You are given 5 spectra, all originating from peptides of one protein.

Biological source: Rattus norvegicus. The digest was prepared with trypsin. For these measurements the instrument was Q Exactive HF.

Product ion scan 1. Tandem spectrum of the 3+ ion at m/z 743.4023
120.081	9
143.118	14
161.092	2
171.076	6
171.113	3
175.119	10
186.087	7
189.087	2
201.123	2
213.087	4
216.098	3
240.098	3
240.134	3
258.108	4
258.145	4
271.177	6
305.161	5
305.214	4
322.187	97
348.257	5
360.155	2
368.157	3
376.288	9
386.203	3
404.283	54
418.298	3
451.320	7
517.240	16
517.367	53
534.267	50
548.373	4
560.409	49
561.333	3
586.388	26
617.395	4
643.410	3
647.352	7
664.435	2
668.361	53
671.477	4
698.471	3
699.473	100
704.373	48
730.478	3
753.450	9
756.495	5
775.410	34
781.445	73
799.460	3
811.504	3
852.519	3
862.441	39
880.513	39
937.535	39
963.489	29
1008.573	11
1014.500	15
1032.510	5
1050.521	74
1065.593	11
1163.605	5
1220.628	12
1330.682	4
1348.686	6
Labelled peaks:
m/z 175.119: y1
m/z 322.187: y2
m/z 534.267: y4
m/z 647.352: y5
m/z 704.373: y6
m/z 775.410: y7
m/z 862.441: y8
m/z 963.489: y9
m/z 1050.521: y10
m/z 1163.605: y11
m/z 1220.628: y12
m/z 1348.686: y14
m/z 404.283: b1
m/z 517.367: b2
m/z 668.361: b3
m/z 781.445: b4
m/z 880.513: b5
m/z 937.535: b6
m/z 1008.573: b7
m/z 1065.593: b8
m/z 305.161: y2-17
m/z 517.240: y4-17
m/z 1032.510: y10-18
m/z 1330.682: y14-18
m/z 376.288: a1
m/z 753.450: a4
m/z 852.519: a5
m/z 143.118: int. GI-28
m/z 161.092: int. ST-28
m/z 171.076: int. ST-18
m/z 171.113: int. GI
m/z 186.087: int. GAG
m/z 189.087: int. ST
m/z 201.123: int. IS
m/z 213.087: int. PD
m/z 216.098: int. SAG
m/z 240.134: int. GIS-18
m/z 258.145: int. GIS
m/z 360.155: int. PDF
m/z 120.081: Imm-F
m/z 305.214: cleaved tag
Putative peptide: [+304.2071]-VIC[+47.9847]LVGAGISTSAGIPDFR
Estimated confidence: 0.90

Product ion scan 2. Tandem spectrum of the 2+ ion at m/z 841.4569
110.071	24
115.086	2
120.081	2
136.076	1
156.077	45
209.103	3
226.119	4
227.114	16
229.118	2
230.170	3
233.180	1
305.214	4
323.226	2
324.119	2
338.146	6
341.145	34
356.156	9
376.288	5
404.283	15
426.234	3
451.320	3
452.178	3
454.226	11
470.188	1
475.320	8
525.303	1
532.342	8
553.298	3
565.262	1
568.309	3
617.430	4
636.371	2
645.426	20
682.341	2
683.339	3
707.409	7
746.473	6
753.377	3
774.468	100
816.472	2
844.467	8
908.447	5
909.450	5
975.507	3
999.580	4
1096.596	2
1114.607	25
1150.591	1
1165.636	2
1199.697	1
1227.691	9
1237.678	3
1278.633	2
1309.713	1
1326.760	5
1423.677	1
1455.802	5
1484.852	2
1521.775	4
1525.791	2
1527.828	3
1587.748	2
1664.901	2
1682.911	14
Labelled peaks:
m/z 156.077: y1
m/z 227.114: y2
m/z 356.156: y3
m/z 568.309: y5
m/z 683.339: y6
m/z 908.447: y8
m/z 1278.633: y12
m/z 404.283: b1
m/z 475.320: b2
m/z 532.342: b3
m/z 645.426: b4
m/z 774.468: b5
m/z 999.580: b7
m/z 1114.607: b8
m/z 1227.691: b9
m/z 1326.760: b10
m/z 1455.802: b11
m/z 209.103: y2-18
m/z 338.146: y3-18
m/z 1096.596: b8-18
m/z 376.288: a1
m/z 617.430: a4
m/z 746.473: a5
m/z 1199.697: a9
m/z 226.119: int. PQ
m/z 229.118: int. DL
m/z 341.145: int. PQD
m/z 454.226: int. PQDL
m/z 470.188: int. EPQD
m/z 553.298: int. PQDLV
m/z 682.341: int. PQDLVE
m/z 110.071: Imm-H
m/z 305.214: cleaved tag
m/z 909.450: y8 M+1
Putative peptide: [+304.2071]-VAGLEPQDLVEAH
Estimated confidence: 0.99

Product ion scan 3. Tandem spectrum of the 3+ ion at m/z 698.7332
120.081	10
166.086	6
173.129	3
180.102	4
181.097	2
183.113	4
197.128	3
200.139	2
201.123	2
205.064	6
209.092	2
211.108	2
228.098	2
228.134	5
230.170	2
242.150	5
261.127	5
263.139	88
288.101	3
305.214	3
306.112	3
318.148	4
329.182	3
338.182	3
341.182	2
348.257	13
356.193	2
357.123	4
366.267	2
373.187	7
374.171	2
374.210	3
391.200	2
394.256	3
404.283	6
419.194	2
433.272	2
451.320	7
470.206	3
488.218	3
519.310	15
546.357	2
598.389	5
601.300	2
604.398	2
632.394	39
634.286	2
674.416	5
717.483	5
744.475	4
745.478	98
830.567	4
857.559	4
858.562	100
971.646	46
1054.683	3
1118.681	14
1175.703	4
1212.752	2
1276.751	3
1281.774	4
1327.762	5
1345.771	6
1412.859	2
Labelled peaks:
m/z 166.086: y1
m/z 263.139: y2
m/z 391.200: y3
m/z 404.283: b1
m/z 519.310: b2
m/z 632.394: b3
m/z 745.478: b4
m/z 858.562: b5
m/z 971.646: b6
m/z 1118.681: b7
m/z 1175.703: b8
m/z 1276.751: b9
m/z 373.187: y3-18
m/z 374.171: y3-17
m/z 601.300: y5-17
m/z 1054.683: b7-64
m/z 1212.752: b9-64
m/z 1345.771: b10-18
m/z 604.398: a3
m/z 717.483: a4
m/z 830.567: a5
m/z 173.129: int. SL-28
m/z 183.113: int. SL-18
m/z 200.139: int. QV-28
m/z 201.123: int. SL
m/z 205.064: int. M[+15.9949]G
m/z 228.134: int. QV
m/z 242.150: int. LQ
m/z 261.127: int. IM[+15.9949]
m/z 288.101: int. M[+15.9949]GT-18
m/z 306.112: int. M[+15.9949]GT
m/z 318.148: int. IM[+15.9949]G
m/z 329.182: int. SLQ
m/z 356.193: int. QVQ
m/z 374.210: int. IIM[+15.9949]
m/z 419.194: int. IM[+15.9949]GT
m/z 120.081: Imm-F
m/z 305.214: cleaved tag
Putative peptide: [+304.2071]-VDLLIIM[+15.9949]GTSLQVQPF
Estimated confidence: 0.99

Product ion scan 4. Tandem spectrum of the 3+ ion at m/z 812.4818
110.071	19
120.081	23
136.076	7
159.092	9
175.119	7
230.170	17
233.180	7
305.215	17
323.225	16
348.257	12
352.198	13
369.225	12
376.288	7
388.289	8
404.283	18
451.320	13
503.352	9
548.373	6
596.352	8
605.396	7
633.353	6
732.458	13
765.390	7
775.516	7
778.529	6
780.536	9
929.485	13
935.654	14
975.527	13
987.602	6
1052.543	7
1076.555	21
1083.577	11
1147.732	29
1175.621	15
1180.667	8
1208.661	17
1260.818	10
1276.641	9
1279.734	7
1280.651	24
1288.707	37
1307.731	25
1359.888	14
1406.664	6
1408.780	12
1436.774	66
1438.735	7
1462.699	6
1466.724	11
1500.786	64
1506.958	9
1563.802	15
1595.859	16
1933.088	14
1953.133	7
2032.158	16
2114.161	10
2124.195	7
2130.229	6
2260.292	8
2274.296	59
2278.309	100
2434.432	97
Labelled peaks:
m/z 175.119: y1
m/z 369.225: y3
m/z 596.352: y5
m/z 929.485: y8
m/z 1076.555: y9
m/z 1175.621: y10
m/z 1288.707: y11
m/z 1500.786: y13
m/z 1933.088: y14
m/z 2032.158: y15
m/z 404.283: b1
m/z 503.352: b2
m/z 935.654: b3
m/z 1147.732: b5
m/z 1260.818: b6
m/z 1359.888: b7
m/z 1506.958: b8
m/z 352.198: y3-17
m/z 765.390: y7-17
m/z 376.288: a1
m/z 120.081: Imm-F
m/z 305.215: cleaved tag
Putative peptide: [+304.2071]-VVK[+304.2071]PDIVFFGENLPPR
Estimated confidence: 0.99

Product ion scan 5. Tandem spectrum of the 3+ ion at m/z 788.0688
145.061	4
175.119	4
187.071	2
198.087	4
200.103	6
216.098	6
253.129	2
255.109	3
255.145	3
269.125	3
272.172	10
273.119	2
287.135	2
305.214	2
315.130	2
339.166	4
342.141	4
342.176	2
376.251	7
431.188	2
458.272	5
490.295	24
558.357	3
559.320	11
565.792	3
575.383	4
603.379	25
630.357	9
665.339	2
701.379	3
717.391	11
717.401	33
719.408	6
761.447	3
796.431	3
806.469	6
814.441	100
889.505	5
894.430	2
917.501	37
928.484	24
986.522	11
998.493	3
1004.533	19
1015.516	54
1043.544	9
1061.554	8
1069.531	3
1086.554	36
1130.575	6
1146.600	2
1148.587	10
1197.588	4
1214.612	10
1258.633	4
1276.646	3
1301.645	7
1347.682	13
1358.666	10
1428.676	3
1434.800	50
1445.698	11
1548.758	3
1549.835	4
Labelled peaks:
m/z 175.119: y1
m/z 272.172: y2
m/z 458.272: y4
m/z 559.320: y5
m/z 630.357: y6
m/z 717.391: y7
m/z 814.441: y8
m/z 928.484: y9
m/z 1015.516: y10
m/z 1086.554: y11
m/z 1214.612: y12
m/z 1301.645: y13
m/z 1358.666: y14
m/z 1445.698: y15
m/z 376.251: b1
m/z 490.295: b2
m/z 603.379: b3
m/z 917.501: b6
m/z 1004.533: b7
m/z 1061.554: b8
m/z 1148.587: b9
m/z 1276.646: b10
m/z 1347.682: b11
m/z 1548.758: b13
m/z 255.145: y2-17
m/z 342.176: y3-17
m/z 796.431: y8-18
m/z 998.493: y10-17
m/z 1069.531: y11-17
m/z 1197.588: y12-17
m/z 1428.676: y15-17
m/z 701.379: b4-17
m/z 986.522: b7-18
m/z 1043.544: b8-18
m/z 1130.575: b9-18
m/z 1258.633: b10-18
m/z 575.383: a3
m/z 889.505: a6
m/z 145.061: int. SG
m/z 187.071: int. DA
m/z 198.087: int. QS-18
m/z 200.103: int. AQ
m/z 216.098: int. QS
m/z 255.109: int. QSG-18
m/z 269.125: int. AQS-18
m/z 273.119: int. QSG
m/z 287.135: int. AQS
m/z 315.130: int. DAQ
m/z 305.214: cleaved tag
Putative peptide: [+304.2071]-ANIDAQSGSQASNPSATVSPR
Estimated confidence: 0.99

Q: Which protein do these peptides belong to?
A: NAD-dependent protein deacetylase sirtuin-2 (Sirt2, Q5RJQ4).

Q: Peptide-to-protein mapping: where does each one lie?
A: VICLVGAGISTSAGIPDFR (42-60), VAGLEPQDLVEAH (138-150), VVKPDIVFFGENLPPR (190-205), VDLLIIMGTSLQVQPF (217-232), ANIDAQSGSQASNPSATVSPR (312-332).

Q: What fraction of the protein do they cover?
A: 24% coverage, from 85 of 350 residues.